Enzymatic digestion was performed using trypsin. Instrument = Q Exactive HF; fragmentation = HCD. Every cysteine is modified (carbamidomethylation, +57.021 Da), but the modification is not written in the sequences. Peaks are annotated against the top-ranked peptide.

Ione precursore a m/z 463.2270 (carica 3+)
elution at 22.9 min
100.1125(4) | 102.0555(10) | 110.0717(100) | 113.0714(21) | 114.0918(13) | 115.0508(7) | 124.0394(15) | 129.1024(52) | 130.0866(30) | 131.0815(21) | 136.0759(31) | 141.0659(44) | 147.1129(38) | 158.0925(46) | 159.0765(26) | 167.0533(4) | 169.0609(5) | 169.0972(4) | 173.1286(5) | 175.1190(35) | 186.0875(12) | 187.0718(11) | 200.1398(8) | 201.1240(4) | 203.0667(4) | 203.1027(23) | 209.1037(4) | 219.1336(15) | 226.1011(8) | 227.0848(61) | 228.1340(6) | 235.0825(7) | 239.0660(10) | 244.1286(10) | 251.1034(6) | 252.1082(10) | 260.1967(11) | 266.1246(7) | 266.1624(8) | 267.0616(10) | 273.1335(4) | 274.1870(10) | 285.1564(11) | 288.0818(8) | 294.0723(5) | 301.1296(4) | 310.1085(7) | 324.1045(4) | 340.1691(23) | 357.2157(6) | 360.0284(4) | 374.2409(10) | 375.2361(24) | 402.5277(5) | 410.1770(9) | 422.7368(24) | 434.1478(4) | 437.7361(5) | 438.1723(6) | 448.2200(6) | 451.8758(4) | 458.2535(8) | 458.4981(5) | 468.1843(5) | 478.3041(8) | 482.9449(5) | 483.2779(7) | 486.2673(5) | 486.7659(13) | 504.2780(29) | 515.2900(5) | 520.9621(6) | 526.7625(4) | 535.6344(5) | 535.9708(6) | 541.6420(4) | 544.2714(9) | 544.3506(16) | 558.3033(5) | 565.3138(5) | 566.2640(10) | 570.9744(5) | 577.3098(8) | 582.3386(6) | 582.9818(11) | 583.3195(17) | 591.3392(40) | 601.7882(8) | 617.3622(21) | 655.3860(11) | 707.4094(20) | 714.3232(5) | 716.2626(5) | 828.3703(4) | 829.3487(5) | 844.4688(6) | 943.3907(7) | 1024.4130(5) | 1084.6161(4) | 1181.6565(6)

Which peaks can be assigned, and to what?
147.1129 y1
260.1967 y2
374.2409 y3
544.3506 y5
707.4094 y6
844.4688 y7
422.7368 y7^2
458.2535 y8^2
486.7659 y9^2
601.7882 y11^2
186.0875 b2
129.1024 y1-H2O
130.0866 y1-NH3
357.2157 y3-NH3
169.0609 b2-NH3
158.0925 a2
266.1246 GAH internal
285.1564 GIN internal
288.0818 DDG internal
448.2200 YGIN internal
110.0717 immonium H
136.0759 immonium Y

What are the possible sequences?
NADDGAHYGINIK
Posterior probability: 99%

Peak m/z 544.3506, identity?
m/z 544.3506 represents y5, namely the last 5 residues (GINIK), charge 1+.

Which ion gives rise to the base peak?
At m/z 110.0717: immonium H, corresponding to the immonium ion of histidine.

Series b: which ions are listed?
b2.

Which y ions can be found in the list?
y1, y2, y3, y5, y6, y7, y8, y9 and y11.